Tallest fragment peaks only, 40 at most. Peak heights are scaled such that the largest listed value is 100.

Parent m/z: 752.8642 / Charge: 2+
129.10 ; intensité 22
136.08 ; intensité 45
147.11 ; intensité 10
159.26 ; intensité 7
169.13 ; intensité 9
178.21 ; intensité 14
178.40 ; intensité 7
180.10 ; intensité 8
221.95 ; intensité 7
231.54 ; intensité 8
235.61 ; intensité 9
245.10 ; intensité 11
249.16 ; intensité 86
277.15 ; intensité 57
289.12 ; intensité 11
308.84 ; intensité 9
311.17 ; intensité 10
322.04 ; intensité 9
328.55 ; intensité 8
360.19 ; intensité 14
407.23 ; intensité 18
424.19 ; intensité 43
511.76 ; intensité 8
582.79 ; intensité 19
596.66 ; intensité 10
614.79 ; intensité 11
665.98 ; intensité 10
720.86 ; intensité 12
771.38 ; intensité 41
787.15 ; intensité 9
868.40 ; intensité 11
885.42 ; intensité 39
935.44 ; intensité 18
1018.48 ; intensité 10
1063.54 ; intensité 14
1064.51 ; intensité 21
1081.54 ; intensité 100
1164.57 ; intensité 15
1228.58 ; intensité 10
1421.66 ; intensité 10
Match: YIM[Oxidation]PVNPFENHK
Est. probability: 90%
PTMs: oxidation on M3
Mass error: -2.8 ppm
Explained intensity: 73%
Backbone bonds with an ion: 5 of 11
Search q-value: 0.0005
Source protein: Phospholipid/glycerol acyltransferase (Fjoh_0833, A5FLQ1)
Position in protein: 125-136
Species: Flavobacterium johnsoniae
Neutral mass: 1503.714 Da
Marked peaks:
  129.10 y1-H2O
  136.08 imm Y
  147.11 y1
  245.10 internal M[Oxidation]P
  249.16 a2
  277.15 b2
  311.17 internal PVN
  360.19 b3-CH4SO
  424.19 b3
  582.79 y10-CH4SO++
  614.79 y10++
  720.86 parent-CH4SO++
  771.38 y6
  868.40 y7-NH3
  885.42 y7
  1063.54 y9-H2O
  1064.51 y9-NH3
  1081.54 y9
  1228.58 y10

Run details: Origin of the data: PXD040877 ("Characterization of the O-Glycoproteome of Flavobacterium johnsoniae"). Organism(s): Flavobacterium johnsoniae UW101. Recorded for this sample: strain: UW101; extract: SDS-PAGE gel bands, trypsin digest. Protein cleavage by trypsin. Note that the instrument was Orbitrap Fusion Lumos.